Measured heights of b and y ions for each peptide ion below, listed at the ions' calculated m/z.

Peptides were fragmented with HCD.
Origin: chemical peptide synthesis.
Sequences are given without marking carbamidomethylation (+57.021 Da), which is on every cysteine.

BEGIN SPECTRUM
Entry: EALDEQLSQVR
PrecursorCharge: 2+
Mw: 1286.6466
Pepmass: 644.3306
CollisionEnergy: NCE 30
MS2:
175.119 (0.19) <y1+>
201.087 (0.47) <b2+>
274.187 (0.19) <y2+>
314.171 (0.06) <b3+>
402.246 (0.17) <y3+>
429.198 (0.06) <b4+>
430.235 (0.02) <y7++>
489.278 (0.92) <y4+>
544.291 (0.06) <y9++>
558.241 (0.04) <b5+>
602.362 (0.76) <y5+>
686.299 (0.04) <b6+>
730.421 (0.67) <y6+>
799.383 (0.03) <b7+>
859.463 (0.54) <y7+>
974.490 (1.00) <y8+>
1087.574 (0.27) <y9+>
1158.611 (0.02) <y10+>
END SPECTRUM

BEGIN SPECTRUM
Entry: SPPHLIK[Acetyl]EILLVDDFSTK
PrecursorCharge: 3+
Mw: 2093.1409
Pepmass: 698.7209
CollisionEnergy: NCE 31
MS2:
147.113 (0.07) <y1+>
185.092 (0.06) <b2+>
248.160 (0.03) <y2+>
282.145 (0.03) <b3+>
335.193 (0.17) <y3+>
406.195 (0.02) <y7++>
408.242 (0.16) <b7++>
472.764 (0.66) <b8++>
482.261 (0.21) <y4+>
529.306 (0.41) <b9++>
532.288 (0.12) <b5+>
585.848 (0.16) <b10++>
597.288 (0.17) <y5+>
642.390 (0.02) <b11++>
645.372 (0.18) <b6+>
712.315 (0.55) <y6+>
811.383 (0.98) <y7+>
815.477 (0.20) <b7+>
924.467 (1.00) <y8+>
944.520 (0.82) <b8+>
955.535 (0.03) <y16++>
1037.551 (0.56) <y9+>
1057.604 (0.58) <b9+>
1150.635 (0.06) <y10+>
1170.688 (0.20) <b10+>
1279.678 (0.02) <y11+>
END SPECTRUM

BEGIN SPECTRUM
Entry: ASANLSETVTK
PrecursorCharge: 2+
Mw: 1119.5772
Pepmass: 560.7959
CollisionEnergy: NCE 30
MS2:
147.113 (0.12) <y1+>
159.076 (0.28) <b2+>
230.114 (0.02) <b3+>
248.160 (0.20) <y2+>
344.156 (0.12) <b4+>
347.229 (0.06) <y3+>
389.221 (0.01) <y7++>
448.277 (0.21) <y4+>
457.241 (0.11) <b5+>
481.761 (0.03) <y9++>
525.277 (0.01) <y10++>
577.319 (0.24) <y5+>
664.351 (1.00) <y6+>
777.435 (0.41) <y7+>
891.478 (0.40) <y8+>
962.515 (0.31) <y9+>
1049.547 (0.06) <y10+>
END SPECTRUM

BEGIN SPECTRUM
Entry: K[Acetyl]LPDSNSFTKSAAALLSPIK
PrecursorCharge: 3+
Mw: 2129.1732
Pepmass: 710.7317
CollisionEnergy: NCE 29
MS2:
147.113 (0.02) <y1+>
284.197 (0.17) <b2+>
357.250 (0.07) <y3+>
444.282 (0.05) <y4+>
557.366 (0.02) <y5+>
670.450 (0.01) <y6+>
741.487 (0.02) <y7+>
774.443 (0.01) <y15++>
812.524 (0.02) <y8+>
817.959 (0.09) <y16++>
875.473 (0.03) <y17++>
883.561 (0.02) <y9+>
923.999 (1.00) <y18++>
970.593 (0.05) <y10+>
980.541 (0.03) <y19++>
1098.688 (0.02) <y11+>
1199.736 (0.02) <y12+>
END SPECTRUM

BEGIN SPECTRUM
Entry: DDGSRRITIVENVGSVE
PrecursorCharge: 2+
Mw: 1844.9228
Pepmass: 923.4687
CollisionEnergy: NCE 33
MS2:
148.060 (0.09) <y1+>
247.129 (0.06) <y2+>
490.251 (0.04) <y5+>
557.304 (0.02) <b10++>
604.294 (0.03) <y6+>
621.826 (0.16) <b11++>
678.847 (0.09) <b12++>
728.381 (0.05) <b13++>
756.892 (0.08) <b14++>
800.401 (0.14) <b7+>
808.442 (1.00) <y15++>
849.942 (0.07) <b16++>
865.955 (0.49) <y16++>
901.449 (0.05) <b8+>
END SPECTRUM

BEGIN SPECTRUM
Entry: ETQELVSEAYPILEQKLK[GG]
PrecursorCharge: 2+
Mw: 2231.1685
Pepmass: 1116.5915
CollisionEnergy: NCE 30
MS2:
231.098 (0.02) <b2+>
261.156 (0.11) <y1+>
359.156 (0.18) <b3+>
374.240 (0.12) <y2+>
488.199 (0.35) <b4+>
502.335 (0.28) <y3+>
601.283 (0.33) <b5+>
630.393 (0.19) <y4+>
700.351 (0.22) <b6+>
759.436 (0.23) <y5+>
787.383 (0.05) <b7+>
872.520 (0.28) <y6+>
916.426 (0.06) <b8+>
987.463 (0.11) <b9+>
1082.657 (1.00) <y8+>
1150.526 (0.05) <b10+>
1245.720 (0.29) <y9+>
1316.757 (0.22) <y10+>
1445.800 (0.09) <y11+>
1532.832 (0.37) <y12+>
1631.900 (0.13) <y13+>
1744.984 (0.03) <y14+>
END SPECTRUM

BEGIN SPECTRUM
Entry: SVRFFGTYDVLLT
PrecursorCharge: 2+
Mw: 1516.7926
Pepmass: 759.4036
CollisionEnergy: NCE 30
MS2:
120.066 (0.06) <y1+>
187.108 (0.06) <b2+>
233.150 (0.29) <y2+>
343.209 (0.04) <b3+>
346.234 (0.01) <y3+>
479.743 (0.03) <b8++>
490.277 (0.03) <b4+>
537.256 (0.76) <b9++>
586.790 (0.16) <b10++>
637.346 (0.08) <b5+>
643.332 (0.04) <b11++>
694.367 (0.04) <b6+>
795.415 (0.11) <b7+>
958.478 (0.07) <b8+>
1073.505 (1.00) <b9+>
1172.573 (0.76) <b10+>
1285.658 (0.67) <b11+>
END SPECTRUM

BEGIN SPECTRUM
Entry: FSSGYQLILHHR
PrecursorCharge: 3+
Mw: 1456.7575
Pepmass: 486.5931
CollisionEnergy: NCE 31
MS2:
175.119 (0.27) <y1+>
225.122 (0.02) <y3++>
235.108 (0.27) <b2+>
281.664 (0.04) <y4++>
312.178 (0.40) <y2+>
338.206 (0.04) <y5++>
394.748 (0.07) <y6++>
449.237 (0.65) <y3+>
458.777 (0.13) <y7++>
540.309 (0.17) <y8++>
562.321 (0.93) <y4+>
568.820 (0.34) <y9++>
612.336 (1.00) <y10++>
655.852 (1.00) <y11++>
670.283 (0.02) <b6+>
675.405 (0.77) <y5+>
788.489 (0.64) <y6+>
916.548 (0.36) <y7+>
1079.611 (0.02) <y8+>
1136.632 (0.06) <y9+>
END SPECTRUM

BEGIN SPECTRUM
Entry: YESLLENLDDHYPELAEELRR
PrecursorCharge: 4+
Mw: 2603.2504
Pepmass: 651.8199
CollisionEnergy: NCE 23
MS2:
293.113 (0.28) <b2+>
380.145 (0.05) <b3+>
509.923 (0.01) <y12+++>
548.266 (0.01) <y13+++>
556.807 (0.02) <y9++>
623.974 (0.04) <y15+++>
638.338 (0.01) <y10++>
666.989 (0.13) <y16+++>
704.683 (0.23) <y17+++>
706.868 (0.02) <y11++>
742.378 (0.11) <y18+++>
764.381 (0.02) <y12++>
771.389 (1.00) <y19+++>
814.403 (0.10) <y20+++>
821.895 (0.04) <y13++>
878.437 (0.02) <y14++>
935.458 (0.03) <y15++>
999.979 (0.03) <y16++>
1056.521 (0.02) <y17++>
END SPECTRUM

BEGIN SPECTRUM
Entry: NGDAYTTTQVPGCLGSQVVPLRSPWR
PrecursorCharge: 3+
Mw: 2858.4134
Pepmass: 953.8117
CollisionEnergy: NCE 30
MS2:
172.072 (0.09) <b2+>
175.119 (0.05) <y1+>
287.099 (0.15) <b3+>
358.136 (0.14) <b4+>
456.264 (0.04) <y7++>
521.199 (0.04) <b5+>
622.247 (0.03) <b6+>
691.389 (0.01) <y12++>
747.931 (0.01) <y13++>
856.457 (0.04) <y15++>
904.983 (1.00) <y16++>
954.517 (0.80) <y17++>
1018.547 (0.19) <y18++>
1069.070 (0.28) <y19++>
1119.594 (0.31) <y20++>
1170.118 (0.46) <y21++>
1251.650 (0.18) <y22++>
1287.168 (0.05) <y23++>
1344.682 (0.01) <y24++>
END SPECTRUM

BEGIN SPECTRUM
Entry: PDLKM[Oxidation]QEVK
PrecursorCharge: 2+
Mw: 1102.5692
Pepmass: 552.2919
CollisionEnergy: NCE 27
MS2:
147.113 (0.26) <y1+>
213.087 (0.46) <b2+>
246.181 (0.43) <y2+>
326.171 (0.17) <b3+>
375.224 (0.03) <y3+>
389.710 (0.04) <y6++>
429.705 (0.09) <b7++>
446.252 (1.00) <y7++>
454.266 (0.09) <b4+>
479.239 (0.13) <b8++>
503.282 (0.05) <y4+>
503.766 (0.26) <y8++>
601.301 (0.02) <b5+>
650.318 (0.24) <y5+>
729.360 (0.02) <b6+>
778.413 (0.19) <y6+>
858.403 (0.28) <b7+>
891.497 (0.29) <y7+>
957.471 (0.20) <b8+>
1006.524 (0.14) <y8+>
END SPECTRUM

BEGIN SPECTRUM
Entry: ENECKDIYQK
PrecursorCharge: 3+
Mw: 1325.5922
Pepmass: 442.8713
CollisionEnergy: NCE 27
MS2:
147.113 (0.31) <y1+>
219.621 (0.10) <y3++>
244.093 (0.02) <b2+>
275.171 (0.14) <y2+>
276.163 (0.03) <y4++>
397.724 (0.19) <y6++>
438.235 (1.00) <y3+>
477.739 (0.46) <y7++>
542.261 (0.19) <y8++>
551.319 (0.24) <y4+>
599.282 (0.19) <y9++>
666.346 (0.33) <y5+>
794.441 (0.04) <y6+>
954.471 (0.02) <y7+>
END SPECTRUM